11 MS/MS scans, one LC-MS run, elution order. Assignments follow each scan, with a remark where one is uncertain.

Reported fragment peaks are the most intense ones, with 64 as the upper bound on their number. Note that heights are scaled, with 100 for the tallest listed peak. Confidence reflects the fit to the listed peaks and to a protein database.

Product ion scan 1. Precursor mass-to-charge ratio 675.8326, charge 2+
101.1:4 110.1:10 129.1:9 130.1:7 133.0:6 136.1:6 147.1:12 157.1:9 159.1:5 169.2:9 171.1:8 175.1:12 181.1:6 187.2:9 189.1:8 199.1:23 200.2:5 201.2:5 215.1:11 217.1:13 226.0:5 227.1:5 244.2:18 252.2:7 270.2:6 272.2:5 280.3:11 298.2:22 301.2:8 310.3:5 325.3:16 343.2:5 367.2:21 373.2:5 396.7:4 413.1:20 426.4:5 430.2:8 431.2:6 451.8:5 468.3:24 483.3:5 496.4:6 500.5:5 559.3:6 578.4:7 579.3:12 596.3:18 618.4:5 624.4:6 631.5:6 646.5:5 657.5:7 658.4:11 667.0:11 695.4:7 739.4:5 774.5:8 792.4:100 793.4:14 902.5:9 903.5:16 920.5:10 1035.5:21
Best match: Q(+0.98)SVDQPVQTGYK (prob. 99%)
Modified residues: deamidation on Q1
Backbone bonds with an ion: 10 of 11
Peak identities: 147.1 = y1; 310.3 = y2; 367.2 = y3; 468.3 = y4; 596.3 = y5; 695.4 = y6; 792.4 = y7; 396.7 = y7++; 920.5 = y8; 1035.5 = y9; 217.1 = b2; 559.3 = b5; 129.1 = y1-H2O; 578.4 = y5-H2O; 579.3 = y5-NH3; 774.5 = y7-H2O; 902.5 = y8-H2O; 903.5 = y8-NH3; 199.1 = b2-H2O; 298.2 = b3-H2O; 413.1 = b4-H2O; 189.1 = a2; 667.0 = precursor-H2O++; 136.1 = immonium Y; 793.4 = y7 isotope

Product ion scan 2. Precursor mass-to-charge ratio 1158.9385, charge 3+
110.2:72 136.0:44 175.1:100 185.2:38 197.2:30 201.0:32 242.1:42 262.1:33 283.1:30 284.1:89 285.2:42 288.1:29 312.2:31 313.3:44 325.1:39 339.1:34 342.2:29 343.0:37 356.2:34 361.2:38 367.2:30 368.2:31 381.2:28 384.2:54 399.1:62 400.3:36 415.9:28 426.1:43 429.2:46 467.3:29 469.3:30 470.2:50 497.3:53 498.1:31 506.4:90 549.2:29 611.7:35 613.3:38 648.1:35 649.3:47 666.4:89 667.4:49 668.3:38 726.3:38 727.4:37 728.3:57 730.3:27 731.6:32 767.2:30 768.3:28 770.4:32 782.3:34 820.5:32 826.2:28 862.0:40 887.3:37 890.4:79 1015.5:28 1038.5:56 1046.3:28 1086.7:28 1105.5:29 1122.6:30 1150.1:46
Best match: TWFITSSDRGFTWSTPAPLVNDDILPRGPVK picked at isotope +1 (prob. 30%)
Peak identities: 343.0 = y3; 767.2 = y14++; 1038.5 = y19++; 726.3 = y20+++; 288.1 = b2; 649.3 = b5

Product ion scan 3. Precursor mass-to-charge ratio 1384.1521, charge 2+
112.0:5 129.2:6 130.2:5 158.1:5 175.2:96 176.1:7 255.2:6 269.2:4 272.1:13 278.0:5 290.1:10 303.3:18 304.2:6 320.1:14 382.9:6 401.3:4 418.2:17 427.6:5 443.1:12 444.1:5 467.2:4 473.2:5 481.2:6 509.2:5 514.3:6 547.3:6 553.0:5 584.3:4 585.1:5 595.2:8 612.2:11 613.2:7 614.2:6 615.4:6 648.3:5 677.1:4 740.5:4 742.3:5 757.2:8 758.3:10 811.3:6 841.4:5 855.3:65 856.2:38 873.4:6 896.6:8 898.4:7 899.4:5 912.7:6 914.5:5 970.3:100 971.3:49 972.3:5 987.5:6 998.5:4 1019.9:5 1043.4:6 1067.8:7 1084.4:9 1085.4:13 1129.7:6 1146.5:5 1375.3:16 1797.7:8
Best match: YRYEQDDN(+0.98)PLGVIGSFTYTEKDR (prob. 60%); YRYEQ(+0.98)DDNPLGVIGSFTYTEKDR (prob. 10%); YRYEQDDNPLGVIGSFTYTEKDR picked at isotope +1 (prob. 5%)
Peak identities for the leading candidate: 175.2 = y1; 290.1 = y2; 418.2 = y3; 547.3 = y4; 648.3 = y5; 811.3 = y6; 1146.5 = y9; 1797.7 = y16; 320.1 = b2; 612.2 = b4; 855.3 = b6; 970.3 = b7; 1085.4 = b8; 158.1 = y1-NH3; 272.1 = y2-H2O; 401.3 = y3-NH3; 303.3 = b2-NH3; 595.2 = b4-NH3; 584.3 = a4; 1375.3 = precursor-H2O++; 856.2 = b6 isotope; 971.3 = b7 isotope

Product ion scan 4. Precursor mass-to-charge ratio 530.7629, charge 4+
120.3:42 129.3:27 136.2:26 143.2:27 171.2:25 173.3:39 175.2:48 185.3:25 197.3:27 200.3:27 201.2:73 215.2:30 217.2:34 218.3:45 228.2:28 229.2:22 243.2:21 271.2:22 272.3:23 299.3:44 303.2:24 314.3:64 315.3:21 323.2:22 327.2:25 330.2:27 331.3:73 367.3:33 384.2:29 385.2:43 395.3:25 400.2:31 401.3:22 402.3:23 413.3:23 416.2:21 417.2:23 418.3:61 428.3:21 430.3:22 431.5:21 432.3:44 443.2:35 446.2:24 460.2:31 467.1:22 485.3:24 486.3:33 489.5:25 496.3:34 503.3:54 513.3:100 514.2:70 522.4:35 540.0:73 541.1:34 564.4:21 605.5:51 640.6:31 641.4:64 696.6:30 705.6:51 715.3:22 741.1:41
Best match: ELAVQVAEAMTDFSK(+57.02)HMR (prob. 70%)
Peak identities: 175.2 = y1; 443.2 = y3; 715.3 = y5; 489.5 = y7++; 605.5 = y9++; 705.6 = y11++; 741.1 = y12++; 243.2 = b2; 314.3 = b3; 413.3 = b4; 395.3 = b4-H2O; 215.2 = a2; 120.3 = immonium F

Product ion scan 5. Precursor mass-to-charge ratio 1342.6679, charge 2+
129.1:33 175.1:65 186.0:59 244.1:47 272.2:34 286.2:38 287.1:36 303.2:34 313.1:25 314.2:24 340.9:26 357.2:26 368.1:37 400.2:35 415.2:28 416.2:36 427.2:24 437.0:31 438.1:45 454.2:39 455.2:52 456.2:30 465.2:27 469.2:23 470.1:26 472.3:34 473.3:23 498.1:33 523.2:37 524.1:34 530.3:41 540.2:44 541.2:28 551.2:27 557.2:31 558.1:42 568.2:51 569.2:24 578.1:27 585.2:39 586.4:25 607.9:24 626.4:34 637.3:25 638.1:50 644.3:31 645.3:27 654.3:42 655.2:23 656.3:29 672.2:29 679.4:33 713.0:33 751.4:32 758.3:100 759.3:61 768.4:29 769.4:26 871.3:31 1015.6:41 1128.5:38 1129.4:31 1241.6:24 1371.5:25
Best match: NANDGISIAQTTEGALNE(+14.02)INNNLQR (prob. 85%)
Modified residues: methylation on E18
Backbone bonds with an ion: 13 of 24
Peak identities: 175.1 = y1; 303.2 = y2; 416.2 = y3; 530.3 = y4; 644.3 = y5; 758.3 = y6; 871.3 = y7; 1128.5 = y9; 1241.6 = y10; 186.0 = b2; 415.2 = b4; 585.2 = b6; 672.2 = b7; 454.2 = b5-H2O; 568.2 = b6-NH3; 654.3 = b7-H2O; 768.4 = b8-NH3; 272.2 = a3; 557.2 = a6; 569.2 = b6-NH3 isotope; 759.3 = y6 isotope; 1129.4 = y9 isotope

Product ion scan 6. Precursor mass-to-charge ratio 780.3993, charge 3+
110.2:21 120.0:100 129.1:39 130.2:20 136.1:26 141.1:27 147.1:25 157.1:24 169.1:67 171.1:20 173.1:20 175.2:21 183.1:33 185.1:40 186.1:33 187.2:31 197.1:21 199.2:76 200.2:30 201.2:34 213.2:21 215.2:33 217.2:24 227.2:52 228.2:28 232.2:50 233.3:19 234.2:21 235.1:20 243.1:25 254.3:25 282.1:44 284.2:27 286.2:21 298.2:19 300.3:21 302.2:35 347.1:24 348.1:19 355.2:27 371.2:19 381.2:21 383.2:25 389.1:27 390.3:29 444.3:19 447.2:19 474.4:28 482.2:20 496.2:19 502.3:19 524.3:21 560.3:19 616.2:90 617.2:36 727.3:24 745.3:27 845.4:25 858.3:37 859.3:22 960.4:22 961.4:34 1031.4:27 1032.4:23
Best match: EAVFNYSLFEPALLEPEGVSK (prob. 90%)
Modified residues: none
Backbone bonds with an ion: 9 of 20
Peak identities: 147.1 = y1; 234.2 = y2; 390.3 = y4; 616.2 = y6; 745.3 = y7; 858.3 = y8; 201.2 = b2; 300.3 = b3; 447.2 = b4; 129.1 = y1-H2O; 217.2 = y2-NH3; 502.3 = y5-NH3; 727.3 = y7-H2O; 183.1 = b2-H2O; 282.1 = b3-H2O; 173.1 = a2; 120.0 = immonium F; 136.1 = immonium Y; 617.2 = y6 isotope; 859.3 = y8 isotope

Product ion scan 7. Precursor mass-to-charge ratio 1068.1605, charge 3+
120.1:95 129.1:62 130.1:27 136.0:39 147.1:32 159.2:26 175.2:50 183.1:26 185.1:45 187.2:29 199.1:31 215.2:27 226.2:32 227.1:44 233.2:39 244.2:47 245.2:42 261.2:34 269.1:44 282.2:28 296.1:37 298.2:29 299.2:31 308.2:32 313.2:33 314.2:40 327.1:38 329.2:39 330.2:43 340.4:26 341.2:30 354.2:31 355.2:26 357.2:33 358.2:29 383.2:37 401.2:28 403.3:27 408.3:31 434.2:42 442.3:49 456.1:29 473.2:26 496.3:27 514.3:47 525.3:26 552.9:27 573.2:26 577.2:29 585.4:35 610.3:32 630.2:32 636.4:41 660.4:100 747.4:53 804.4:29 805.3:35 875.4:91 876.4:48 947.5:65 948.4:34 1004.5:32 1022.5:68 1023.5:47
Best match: KSNPSPYM(+15.99)FFMQDNDFTLFGASPESSLK picked at isotope +1 (prob. 45%); KSNPSPYMFFM(+15.99)QDNDFTLFGASPESSLK picked at isotope +1 (prob. 45%)
Localization is not certain.
Peak identities for the leading candidate: 147.1 = y1; 434.2 = y4; 282.2 = y5++; 660.4 = y6; 747.4 = y7; 875.4 = y9; 1022.5 = y10; 330.2 = b3; 514.3 = b5; 129.1 = y1-H2O; 496.3 = b5-H2O; 120.1 = immonium F; 136.0 = immonium Y; 876.4 = y9 isotope; 1023.5 = y10 isotope

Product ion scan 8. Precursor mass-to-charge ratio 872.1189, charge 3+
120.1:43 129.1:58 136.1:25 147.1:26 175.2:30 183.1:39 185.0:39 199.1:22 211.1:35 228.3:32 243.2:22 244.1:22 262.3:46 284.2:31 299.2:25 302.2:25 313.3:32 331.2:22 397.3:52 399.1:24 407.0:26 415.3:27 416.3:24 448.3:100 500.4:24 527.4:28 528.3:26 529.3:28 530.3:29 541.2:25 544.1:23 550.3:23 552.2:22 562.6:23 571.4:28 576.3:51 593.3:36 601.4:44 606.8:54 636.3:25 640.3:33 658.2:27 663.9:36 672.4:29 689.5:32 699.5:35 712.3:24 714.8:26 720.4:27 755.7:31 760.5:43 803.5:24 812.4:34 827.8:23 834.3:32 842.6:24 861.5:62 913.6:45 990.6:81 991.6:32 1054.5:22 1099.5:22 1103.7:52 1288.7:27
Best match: LPADDKTAIESALS(+27.99)ALETALKGEDK (prob. 80%); LPADDKTAIES(+27.99)ALSALETALKGEDK (prob. 5%)
Localization is not certain.
Peak identities for the leading candidate: 147.1 = y1; 262.3 = y2; 448.3 = y4; 576.3 = y5; 689.5 = y6; 760.5 = y7; 861.5 = y8; 990.6 = y9; 211.1 = b2; 397.3 = b4; 199.1 = b4++; 640.3 = b6; 812.4 = b8; 407.0 = b8++; 1054.5 = b10; 571.4 = b11++; 606.8 = b12++; 129.1 = y1-H2O; 672.4 = y6-NH3; 183.1 = a2; 1103.7 = y10 or b22-H2O++; 991.6 = y9 isotope

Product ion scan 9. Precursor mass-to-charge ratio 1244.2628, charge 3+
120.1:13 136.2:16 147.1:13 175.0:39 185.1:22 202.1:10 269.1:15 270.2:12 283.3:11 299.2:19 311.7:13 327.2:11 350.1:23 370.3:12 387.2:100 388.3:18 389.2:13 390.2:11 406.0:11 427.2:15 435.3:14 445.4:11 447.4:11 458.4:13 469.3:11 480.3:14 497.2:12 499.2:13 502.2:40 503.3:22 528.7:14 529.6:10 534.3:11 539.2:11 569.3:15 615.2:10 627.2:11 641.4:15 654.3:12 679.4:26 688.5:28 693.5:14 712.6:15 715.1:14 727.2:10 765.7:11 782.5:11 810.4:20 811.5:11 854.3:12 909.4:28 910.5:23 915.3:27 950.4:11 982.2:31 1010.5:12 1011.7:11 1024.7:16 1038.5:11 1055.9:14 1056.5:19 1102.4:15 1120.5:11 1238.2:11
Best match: YEGIFTPPSEQGTLVFPGNLGM(+15.99)FEWGGISVDPDR picked at isotope +2 (prob. 60%)
Peak identities: 175.0 = y1; 387.2 = y3; 502.2 = y4; 688.5 = y6; 915.3 = y9; 458.4 = y9++; 982.2 = y18++; 1055.9 = y19++; 350.1 = b3; 370.3 = y3-NH3; 120.1 = immonium F; 388.3 = y3 isotope

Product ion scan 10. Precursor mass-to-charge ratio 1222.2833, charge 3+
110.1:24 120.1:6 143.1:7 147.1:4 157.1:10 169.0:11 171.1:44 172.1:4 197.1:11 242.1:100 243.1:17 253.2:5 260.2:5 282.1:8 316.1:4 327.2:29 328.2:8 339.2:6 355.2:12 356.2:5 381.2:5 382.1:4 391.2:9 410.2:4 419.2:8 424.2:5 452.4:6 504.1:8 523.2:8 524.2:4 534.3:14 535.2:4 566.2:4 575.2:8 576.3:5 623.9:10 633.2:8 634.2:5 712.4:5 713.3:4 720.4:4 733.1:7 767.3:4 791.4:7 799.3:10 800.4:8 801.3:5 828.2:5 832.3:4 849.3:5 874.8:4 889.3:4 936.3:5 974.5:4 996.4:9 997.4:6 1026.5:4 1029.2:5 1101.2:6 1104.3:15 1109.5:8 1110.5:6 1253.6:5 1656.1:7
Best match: VAAIPALHDVSEFIHFAC(+57.02)TSEDINNLSHALMLK picked at isotope +1 (prob. 60%)
Peak identities: 147.1 = y1; 260.2 = y2; 391.2 = y3; 504.1 = y4; 575.2 = y5; 712.4 = y6; 799.3 = y7; 1026.5 = y9; 1253.6 = y11; 1101.2 = y19++; 171.1 = b2; 242.1 = b3; 355.2 = b4; 523.2 = b6; 143.1 = a2; 327.2 = a4; 424.2 = a5; 110.1 = immonium H; 120.1 = immonium F

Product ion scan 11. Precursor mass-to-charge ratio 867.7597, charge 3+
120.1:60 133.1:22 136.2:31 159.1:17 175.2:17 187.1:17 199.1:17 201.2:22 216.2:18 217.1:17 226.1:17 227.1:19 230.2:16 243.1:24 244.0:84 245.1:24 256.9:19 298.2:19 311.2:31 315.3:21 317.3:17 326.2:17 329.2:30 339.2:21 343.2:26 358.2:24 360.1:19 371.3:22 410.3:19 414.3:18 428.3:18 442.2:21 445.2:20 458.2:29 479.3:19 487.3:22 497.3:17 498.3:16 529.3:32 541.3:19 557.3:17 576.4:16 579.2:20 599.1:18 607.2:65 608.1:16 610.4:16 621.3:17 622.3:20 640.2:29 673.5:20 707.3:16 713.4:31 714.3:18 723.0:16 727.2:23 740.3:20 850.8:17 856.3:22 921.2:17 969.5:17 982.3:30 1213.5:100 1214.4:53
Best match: no peptide assigned

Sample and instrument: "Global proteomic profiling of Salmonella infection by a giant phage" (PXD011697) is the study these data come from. The sample was prepared from Salmonella phage SPN3US. Digest: trypsin. MS/MS acquired on Orbitrap Fusion Lumos. Expect fragment mass errors of up to 0.5 m/z.